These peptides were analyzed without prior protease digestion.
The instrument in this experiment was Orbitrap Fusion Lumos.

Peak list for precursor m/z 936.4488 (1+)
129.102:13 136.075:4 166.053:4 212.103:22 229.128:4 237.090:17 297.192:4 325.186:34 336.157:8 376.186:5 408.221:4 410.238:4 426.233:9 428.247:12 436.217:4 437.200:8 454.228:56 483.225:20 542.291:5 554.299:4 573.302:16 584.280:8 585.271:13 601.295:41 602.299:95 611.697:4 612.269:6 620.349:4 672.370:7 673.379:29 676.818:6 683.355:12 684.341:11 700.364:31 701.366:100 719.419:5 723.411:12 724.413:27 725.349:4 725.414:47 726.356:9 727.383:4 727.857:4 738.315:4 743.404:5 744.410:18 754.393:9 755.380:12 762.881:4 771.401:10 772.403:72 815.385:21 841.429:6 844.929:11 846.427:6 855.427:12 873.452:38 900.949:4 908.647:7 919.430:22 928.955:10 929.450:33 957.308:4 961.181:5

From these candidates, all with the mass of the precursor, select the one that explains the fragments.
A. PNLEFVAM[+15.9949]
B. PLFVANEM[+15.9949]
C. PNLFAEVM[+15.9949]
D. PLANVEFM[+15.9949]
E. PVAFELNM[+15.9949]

A, sequence PNLEFVAM[+15.9949]. The matched b and y ions number 12 for A, 2 for B, 6 for C, 2 for D and 2 for E.

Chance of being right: 0.99
Fragment ions: b4+ (454.228) | b5+ (601.295) | b3+ (325.186) | b6+ (700.364) | precursor-NH3+ (919.430) | b2+ (212.103) | y4+ (483.225) | y2+ (237.090) | a5+ (573.302) | b7+ (771.401) | a4+ (426.233) | b4-NH3+ (437.200) | y3+ (336.157) | a6+ (672.370) | y5+ (612.269) | internal EFV (376.186) | a7+ (743.404) | y6+ (725.349) | y1+ (166.053) | a3+ (297.192) | b4-H2O+ (436.217)